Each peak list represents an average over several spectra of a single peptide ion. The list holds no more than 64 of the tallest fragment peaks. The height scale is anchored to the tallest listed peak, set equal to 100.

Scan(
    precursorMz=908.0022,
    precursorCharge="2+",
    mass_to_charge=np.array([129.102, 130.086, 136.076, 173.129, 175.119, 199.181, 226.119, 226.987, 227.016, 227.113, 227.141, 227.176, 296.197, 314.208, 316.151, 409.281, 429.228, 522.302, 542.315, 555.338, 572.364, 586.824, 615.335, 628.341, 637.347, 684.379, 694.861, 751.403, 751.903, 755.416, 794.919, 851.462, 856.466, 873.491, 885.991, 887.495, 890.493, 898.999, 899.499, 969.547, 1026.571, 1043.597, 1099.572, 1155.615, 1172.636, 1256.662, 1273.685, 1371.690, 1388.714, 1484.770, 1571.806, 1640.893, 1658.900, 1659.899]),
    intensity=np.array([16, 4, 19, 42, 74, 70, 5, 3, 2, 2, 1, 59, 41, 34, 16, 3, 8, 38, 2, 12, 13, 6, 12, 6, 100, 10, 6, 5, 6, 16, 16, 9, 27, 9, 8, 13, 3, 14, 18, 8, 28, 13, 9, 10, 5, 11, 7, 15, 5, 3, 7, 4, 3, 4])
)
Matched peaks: y(1) +R 175.119, y(4) +QIR 572.364, y(7) +TAE 873.491, y(9)++ +GL 522.302, y(10) +E 1172.636, y(10)++ 586.824, y(11) +T 1273.685, y(11)++ 637.347, y(12) +D 1388.714, y(12)++ 694.861, y(13)++ +I 751.403, y(14)++ +S 794.919, y(15)++ +L 851.462, b(2) +IL 227.176, b(3) +S 314.208, b(5) +ID 542.315, b(13) 1371.690, b(15) +IR 1640.893, y(4)-NH3 555.338, y(5)-NH3 684.379, y(6)-NH3 755.416, y(7)-NH3 856.466, y(8)-NH3 969.547, y(9)-NH3 1026.571, y(10)-NH3 1155.615, y(11)-NH3 1256.662, y(11)-H2O++ 628.341, y(14)-NH3 1571.806, b(3)-H2O 296.197, b(4)-H2O 409.281, a(2) 199.181, p-H2O++ 898.999, int SID 316.151, y(13)++ 13C 751.903, p-H2O++ 13C 899.499
Interpretation: ILSIDTEGLTAEQIRR
Chance of being right: 0.99
Other candidates: none
Modified residues: none | Formula: C77H135N23O27 | Backbone bonds with an ion: 11 of 15 | Species: Escherichia coli

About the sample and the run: The specimen is from Escherichia coli. Fragmentation technique: HCD.